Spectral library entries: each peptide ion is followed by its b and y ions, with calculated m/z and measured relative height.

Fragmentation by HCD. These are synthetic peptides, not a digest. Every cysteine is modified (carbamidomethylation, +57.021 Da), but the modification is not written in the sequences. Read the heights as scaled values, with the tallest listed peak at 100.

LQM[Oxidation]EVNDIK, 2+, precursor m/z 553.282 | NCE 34
147.113, 84 "y1"
242.150, 64 "b2"
260.197, 83 "y2"
359.193, 5 "y6^2"
375.224, 17 "y3"
389.185, 13 "b3"
489.267, 48 "y4"
588.335, 33 "y5"
717.378, 50 "y6"
864.413, 100 "y7"
992.472, 16 "y8"

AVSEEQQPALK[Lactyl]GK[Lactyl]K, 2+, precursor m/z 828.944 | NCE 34
147.113, 10 "y1"
171.113, 18 "b2"
258.145, 13 "b3"
347.229, 7 "y2"
387.187, 6 "b4"
404.250, 31 "y3"
443.274, 5 "y7^2"
604.366, 25 "y4"
644.289, 4 "b6"
717.451, 12 "y5"
772.347, 3 "b7"
788.488, 5 "y6"
885.540, 100 "y7"
1013.599, 6 "y8"
1141.658, 8 "y9"
1270.700, 6 "y10"
1486.775, 4 "y12"

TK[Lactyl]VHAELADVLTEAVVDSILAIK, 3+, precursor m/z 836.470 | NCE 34
147.113, 14 "y1"
201.123, 2 "b3^2"
260.197, 10 "y2"
302.171, 7 "b2"
331.234, 18 "y3"
369.693, 4 "b6^2"
401.239, 5 "b3"
426.235, 6 "b7^2"
444.318, 17 "y4"
461.753, 4 "b8^2"
519.267, 66 "b9^2"
538.298, 8 "b4"
557.402, 4 "y5"
568.801, 20 "b10^2"
609.336, 9 "b5"
625.343, 5 "b11^2"
644.434, 13 "y6"
675.867, 9 "b12^2"
738.378, 17 "b6"
740.388, 3 "b13^2"
759.461, 23 "y7"
775.907, 5 "b14^2"
825.441, 2 "b15^2"
851.462, 17 "b7"
858.529, 39 "y8"
922.499, 18 "b8"
932.489, 1 "b17^2"
957.598, 26 "y9"
1028.635, 22 "y10"
1032.547, 1 "b19^2"
1037.526, 100 "b9"
1136.595, 56 "b10"
1157.678, 11 "y11"
1203.678, 1 "y22^2"
1249.679, 15 "b11"
1258.725, 13 "y12"
1350.726, 2 "b12"
1371.809, 2 "y13"
1479.769, 1 "b13"
1550.806, 2 "b14"
1649.875, 1 "b15"

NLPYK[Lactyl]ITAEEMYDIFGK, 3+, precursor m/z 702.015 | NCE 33
147.113, 19 "y1"
204.134, 54 "y2"
228.134, 42 "b2"
325.187, 9 "b3"
344.687, 5 "b5^2"
351.203, 100 "y3"
437.212, 3 "y7^2"
451.753, 3 "b7^2"
464.287, 39 "y4"
488.250, 7 "b4"
579.314, 51 "y5"
616.314, 2 "b10^2"
688.366, 35 "b5"
742.377, 82 "y6"
801.451, 25 "b6"
873.417, 56 "y7"
902.498, 6 "b7"
973.535, 8 "b8"
1002.460, 43 "y8"
1102.578, 5 "b9"
1131.503, 31 "y9"
1202.540, 24 "y10"
1231.620, 6 "b10"
1303.588, 26 "y11"
1416.672, 11 "y12"
1616.788, 5 "y13"

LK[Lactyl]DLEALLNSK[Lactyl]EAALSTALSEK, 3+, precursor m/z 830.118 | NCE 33
147.113, 13 "y1"
276.155, 10 "y2"
314.207, 31 "b2"
363.187, 58 "y3"
428.245, 4 "b7^2"
429.234, 45 "b3"
476.271, 29 "y4"
484.787, 3 "b8^2"
542.318, 12 "b4"
547.309, 26 "y5"
585.324, 4 "b10^2"
648.356, 33 "y6"
660.356, 3 "y12^2"
671.361, 18 "b5"
735.388, 100 "y7"
742.398, 65 "b6"
749.904, 2 "b12^2"
848.472, 71 "y8"
855.482, 69 "b7"
919.509, 70 "y9"
968.566, 23 "b8"
990.547, 93 "y10"
1082.609, 14 "b9"
1119.589, 80 "y11"
1169.641, 18 "b10"
1319.705, 18 "y12"
1406.737, 16 "y13"
1520.780, 12 "y14"

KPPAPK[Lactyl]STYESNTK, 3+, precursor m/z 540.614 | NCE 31
147.113, 19 "y1"
225.121, 1 "y4^2"
226.155, 33 "b2"
248.160, 21 "y2"
323.208, 5 "b3"
346.211, 29 "b6^2"
362.203, 15 "y3"
371.174, 19 "y6^2"
389.727, 14 "b7^2"
394.245, 65 "b4"
421.698, 4 "y7^2"
440.250, 6 "b8^2"
449.235, 53 "y4"
491.298, 9 "b5"
521.782, 1 "b9^2"
565.272, 6 "y9^2"
578.278, 100 "y5"
586.303, 1 "b10^2"
613.799, 33 "y10^2"
649.317, 2 "y11^2"
691.414, 38 "b6"
697.844, 2 "y12^2"
737.365, 8 "b13^2"
741.341, 100 "y6"
746.370, 13 "y13^2"
778.446, 16 "b7"
842.389, 46 "y7"
879.493, 21 "b8"
929.421, 57 "y8"
1042.557, 1 "b9"
1129.537, 3 "y9"
1297.627, 1 "y11"

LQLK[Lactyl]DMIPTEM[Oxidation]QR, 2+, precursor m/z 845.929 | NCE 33
175.119, 14 "y1"
242.150, 61 "b2"
303.178, 3 "y2"
355.234, 12 "b3"
389.182, 1 "y6^2"
450.213, 5 "y3"
555.350, 3 "b4"
579.255, 2 "y4"
670.377, 5 "b5"
680.303, 3 "y5"
777.356, 100 "y6"
801.417, 6 "b6"
890.440, 13 "y7"
914.502, 2 "b7"
1021.481, 14 "y8"
1136.507, 31 "y9"
1336.624, 16 "y10"
1449.708, 13 "y11"